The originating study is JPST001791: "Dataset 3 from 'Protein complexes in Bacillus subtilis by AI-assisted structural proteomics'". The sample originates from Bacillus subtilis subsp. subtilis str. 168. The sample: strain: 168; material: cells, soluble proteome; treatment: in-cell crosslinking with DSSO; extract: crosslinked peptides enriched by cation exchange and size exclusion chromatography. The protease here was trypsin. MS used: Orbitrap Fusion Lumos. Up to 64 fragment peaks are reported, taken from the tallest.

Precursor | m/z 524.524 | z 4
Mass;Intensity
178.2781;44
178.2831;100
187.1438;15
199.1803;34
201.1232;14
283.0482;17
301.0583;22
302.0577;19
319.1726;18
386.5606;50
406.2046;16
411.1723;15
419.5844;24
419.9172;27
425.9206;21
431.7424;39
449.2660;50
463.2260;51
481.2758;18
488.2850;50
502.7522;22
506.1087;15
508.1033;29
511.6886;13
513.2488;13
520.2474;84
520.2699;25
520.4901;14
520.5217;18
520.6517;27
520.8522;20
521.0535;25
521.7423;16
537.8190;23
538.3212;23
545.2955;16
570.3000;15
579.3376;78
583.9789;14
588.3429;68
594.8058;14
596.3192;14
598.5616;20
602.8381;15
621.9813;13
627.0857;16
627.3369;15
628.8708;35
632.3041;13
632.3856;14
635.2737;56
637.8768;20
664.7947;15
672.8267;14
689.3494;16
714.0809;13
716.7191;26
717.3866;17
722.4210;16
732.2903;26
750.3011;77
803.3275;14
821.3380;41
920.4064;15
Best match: HKPVDITAIVTVADDGGSSGR [99%]
Elemental formula: C88H147N27O32
Calculated monoisotopic mass: 2094.0705 Da
Share of listed intensity explained: 50%
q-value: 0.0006
Observed mass: 2094.067 Da
Order not fixed by the main ion series: H1-A8, G20-R21
Labelled peaks: 201.1232 (VT internal) | 319.1726 (y3) | 406.2046 (y4) | 411.1723 (y9²⁺) | 431.7424 (b8²⁺) | 449.2660 (b13³⁺) | 463.2260 (y5) | 488.2850 (b9²⁺) | 520.2474 (y6) | 520.2699 (precursor-NH3⁴⁺) | 520.5217 (precursor-NH3⁴⁺+i) | 537.8190 (b10²⁺) | 538.3212 (b10²⁺+i) | 579.3376 (b11-H2O²⁺) | 588.3429 (b11²⁺) | 621.9813 (b19³⁺) | 628.8708 (b12-H2O²⁺) | 635.2737 (y7) | 637.8768 (b12²⁺) | 732.2903 (y8-H2O) | 750.3011 (y8) | 803.3275 (y9-H2O) | 821.3380 (y9) | 920.4064 (y10)